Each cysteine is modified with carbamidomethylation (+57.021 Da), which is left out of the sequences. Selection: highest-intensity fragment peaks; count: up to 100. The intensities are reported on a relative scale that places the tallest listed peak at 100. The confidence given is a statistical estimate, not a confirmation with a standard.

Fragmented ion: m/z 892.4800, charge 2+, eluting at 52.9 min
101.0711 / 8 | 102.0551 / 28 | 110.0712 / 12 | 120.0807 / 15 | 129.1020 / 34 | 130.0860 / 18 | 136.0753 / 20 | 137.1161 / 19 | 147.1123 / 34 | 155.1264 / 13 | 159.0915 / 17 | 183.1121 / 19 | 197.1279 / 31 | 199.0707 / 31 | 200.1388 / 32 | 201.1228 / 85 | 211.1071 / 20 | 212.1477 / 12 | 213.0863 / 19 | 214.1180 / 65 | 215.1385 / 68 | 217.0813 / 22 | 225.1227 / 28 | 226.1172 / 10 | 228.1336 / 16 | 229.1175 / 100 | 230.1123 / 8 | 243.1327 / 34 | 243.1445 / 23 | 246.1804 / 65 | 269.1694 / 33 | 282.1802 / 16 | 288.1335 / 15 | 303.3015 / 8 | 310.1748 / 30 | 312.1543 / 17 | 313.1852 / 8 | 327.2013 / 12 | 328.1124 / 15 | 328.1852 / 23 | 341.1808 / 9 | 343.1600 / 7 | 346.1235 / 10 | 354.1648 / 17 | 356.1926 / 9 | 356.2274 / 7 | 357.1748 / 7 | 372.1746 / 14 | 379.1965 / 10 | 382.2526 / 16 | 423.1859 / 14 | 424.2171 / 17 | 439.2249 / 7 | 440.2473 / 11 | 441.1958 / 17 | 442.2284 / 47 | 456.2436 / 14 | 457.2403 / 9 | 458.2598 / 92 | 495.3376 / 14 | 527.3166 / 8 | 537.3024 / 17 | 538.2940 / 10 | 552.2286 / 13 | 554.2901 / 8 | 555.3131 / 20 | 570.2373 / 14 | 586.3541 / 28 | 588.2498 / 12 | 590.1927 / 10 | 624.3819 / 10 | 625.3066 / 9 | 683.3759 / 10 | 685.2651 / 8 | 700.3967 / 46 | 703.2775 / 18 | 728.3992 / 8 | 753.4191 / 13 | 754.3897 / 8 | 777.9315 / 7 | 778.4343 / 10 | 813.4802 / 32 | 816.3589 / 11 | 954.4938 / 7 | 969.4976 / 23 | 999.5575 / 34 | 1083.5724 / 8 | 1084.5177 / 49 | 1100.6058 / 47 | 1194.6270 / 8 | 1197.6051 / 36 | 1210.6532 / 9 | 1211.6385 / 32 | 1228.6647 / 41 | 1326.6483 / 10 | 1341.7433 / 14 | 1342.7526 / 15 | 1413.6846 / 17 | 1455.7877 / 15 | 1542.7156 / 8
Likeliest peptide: EVVNIQTWINKPDVK via the M+1 peak
Estimated confidence: probable
Chemical formula: C81H131N21O24
Intensity explained: 60%
Backbone bonds with an ion: 12 of 14
Precursor neutral mass: 1782.945 Da (M+1 peak)
Residues the ladder does not order: E1-V2, P12-D13
Annotation: Imm-Q 101.0711, a1 102.0551, y1-H2O 129.1020, y1-NH3 130.0860, y1 147.1123, Imm-W 159.0915, int(NI-CO) 200.1388, a2 201.1228, b2-H2O 211.1071, int(PD) 213.0863, int(VN) 214.1180, int(NI) 228.1336, b2 229.1175, int(QT) 230.1123, int(NK) 243.1445, y2 246.1804, int(TW) 288.1335, b3-H2O 310.1748, int(PDV) 312.1543, int(VVN) 313.1852, int(VNI) 327.2013, b3 328.1852, int(KPD) 341.1808, int(NIQ) 356.1926, int(INK) 356.2274, b4-H2O 424.2171, y4-H2O 440.2473, b4 442.2284, int(NIQT) 457.2403, y4 458.2598, a5 527.3166, b5-H2O 537.3024, b5 555.3131, y5 586.3541, b6 683.3759, y6 700.3967, y12++ 728.3992, y13++ 777.9315, y13++ 13C 778.4343, y7 813.4802, y8 999.5575, b9 1083.5724, y9 1100.6058, y10-H2O 1210.6532, y10-NH3 1211.6385, y10 1228.6647, y11 1341.7433, y11 13C 1342.7526, y12 1455.7877

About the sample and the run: organism=Homo sapiens. Enzyme: trypsin. MS/MS fragmentation: HCD.